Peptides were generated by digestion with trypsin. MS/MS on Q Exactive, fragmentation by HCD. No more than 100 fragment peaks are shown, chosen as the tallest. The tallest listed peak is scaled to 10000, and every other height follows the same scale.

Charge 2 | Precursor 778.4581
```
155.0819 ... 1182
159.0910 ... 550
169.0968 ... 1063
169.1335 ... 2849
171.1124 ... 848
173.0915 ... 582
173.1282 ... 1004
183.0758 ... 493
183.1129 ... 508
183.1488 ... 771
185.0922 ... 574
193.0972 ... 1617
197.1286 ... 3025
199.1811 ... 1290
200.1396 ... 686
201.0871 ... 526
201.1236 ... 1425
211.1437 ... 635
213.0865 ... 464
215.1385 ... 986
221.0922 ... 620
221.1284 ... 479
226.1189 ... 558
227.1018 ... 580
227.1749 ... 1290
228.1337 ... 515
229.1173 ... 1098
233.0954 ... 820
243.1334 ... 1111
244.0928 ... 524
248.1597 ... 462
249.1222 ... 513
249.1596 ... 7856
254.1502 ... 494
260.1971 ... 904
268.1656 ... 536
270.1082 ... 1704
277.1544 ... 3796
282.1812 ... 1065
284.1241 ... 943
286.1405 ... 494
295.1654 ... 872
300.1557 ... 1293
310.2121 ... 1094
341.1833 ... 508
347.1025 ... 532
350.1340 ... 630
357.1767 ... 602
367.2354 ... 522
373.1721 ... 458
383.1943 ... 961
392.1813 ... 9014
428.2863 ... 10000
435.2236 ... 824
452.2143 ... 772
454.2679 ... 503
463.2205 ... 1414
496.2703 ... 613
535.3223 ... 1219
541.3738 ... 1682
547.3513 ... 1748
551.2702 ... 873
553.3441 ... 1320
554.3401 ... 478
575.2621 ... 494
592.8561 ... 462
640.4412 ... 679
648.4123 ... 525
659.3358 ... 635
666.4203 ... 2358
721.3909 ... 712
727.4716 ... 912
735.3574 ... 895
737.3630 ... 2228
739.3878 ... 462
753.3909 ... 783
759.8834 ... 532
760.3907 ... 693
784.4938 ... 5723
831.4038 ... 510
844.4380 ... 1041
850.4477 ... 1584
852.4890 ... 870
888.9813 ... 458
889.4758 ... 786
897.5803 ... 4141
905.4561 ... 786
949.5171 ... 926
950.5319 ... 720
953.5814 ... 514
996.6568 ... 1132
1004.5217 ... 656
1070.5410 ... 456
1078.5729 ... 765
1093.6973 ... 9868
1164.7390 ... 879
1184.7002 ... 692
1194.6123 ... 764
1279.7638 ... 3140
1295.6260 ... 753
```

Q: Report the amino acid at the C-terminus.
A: Lysine, written K.

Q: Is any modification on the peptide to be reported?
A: None to report.

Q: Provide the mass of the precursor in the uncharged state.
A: 1554.902 Da, i.e. (m/z − 1.00728) × 2.

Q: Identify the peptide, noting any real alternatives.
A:
* YLDAPVLGSVIPALK (99%)

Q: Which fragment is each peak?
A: 428.2863 is y4, 1093.6973 is y11, 392.1813 is b3, 249.1596 is a2, 784.4938 is y8, 897.5803 is y9, 277.1544 is b2, 1279.7638 is y13, 197.1286 is int(PV), 169.1335 is int(PV-28), 547.3513 is y11^2, 541.3738 is y5, 201.1236 is int(LD-28), 463.2205 is b4, 300.1557 is int(LDA), 996.6568 is y10, 229.1173 is int(LD), 310.2121 is int(PVL), 282.1812 is int(IPA), 169.0968 is int(AP), 383.1943 is int(DAPV), 284.1241 is int(DAP), 727.4716 is y7, 260.1971 is y2, 1164.7390 is y12, 171.1124 is int(LG), 435.2236 is a4, 183.1488 is int(IP-28), 640.4412 is y6, 659.3358 is b6, 211.1437 is int(IP), 268.1656 is int(APV), 367.2354 is int(PVLG), 454.2679 is int(PVLGS)

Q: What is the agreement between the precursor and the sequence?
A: theoretical_mz=778.4583; error=-0.3 ppm.

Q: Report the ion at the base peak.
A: m/z 428.2863 = y4; the last 4 residues (PALK), charge 1+.

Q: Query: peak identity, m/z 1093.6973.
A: The peak at m/z 1093.6973 is assigned to y11, which represents the last 11 residues (PVLGSVIPALK), charge 1+.